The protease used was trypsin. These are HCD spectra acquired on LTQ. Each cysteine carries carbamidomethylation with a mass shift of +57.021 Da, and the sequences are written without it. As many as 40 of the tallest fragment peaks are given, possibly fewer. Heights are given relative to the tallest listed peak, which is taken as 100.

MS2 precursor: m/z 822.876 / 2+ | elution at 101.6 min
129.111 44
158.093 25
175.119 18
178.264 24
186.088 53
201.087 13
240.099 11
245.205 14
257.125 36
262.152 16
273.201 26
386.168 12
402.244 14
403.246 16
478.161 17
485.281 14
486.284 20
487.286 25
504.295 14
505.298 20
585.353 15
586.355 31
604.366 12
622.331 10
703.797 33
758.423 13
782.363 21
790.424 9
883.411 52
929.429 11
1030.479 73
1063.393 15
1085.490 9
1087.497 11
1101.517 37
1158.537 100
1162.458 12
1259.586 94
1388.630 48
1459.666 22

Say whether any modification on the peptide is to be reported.
The answer is no.

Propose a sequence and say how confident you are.
NAAETGAFTCNFVSR
Probability: 99%

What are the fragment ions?
158.09 a2, 175.12 y1, 186.09 b2, 201.09 int(AE), 240.10 b3-NH3, 257.13 b3, 262.15 y2, 386.17 b4, 622.33 y5, 782.36 y6, 883.41 y7, 1030.48 y8, 1101.52 y9, 1158.54 y10, 1259.59 y11, 1388.63 y12, 1459.67 y13

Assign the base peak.
That's y10 at m/z 1158.537, in other words the last 10 residues (GAFTCNFVSR), charge 1+.

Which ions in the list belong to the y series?
y1, y2, y5, y6, y7, y8, y9, y10, y11, y12 and y13.

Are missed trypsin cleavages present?
It has none.

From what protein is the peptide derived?
Hypothetical conserved protein (RHE_CH02193, Q2K862), residues 69 to 83.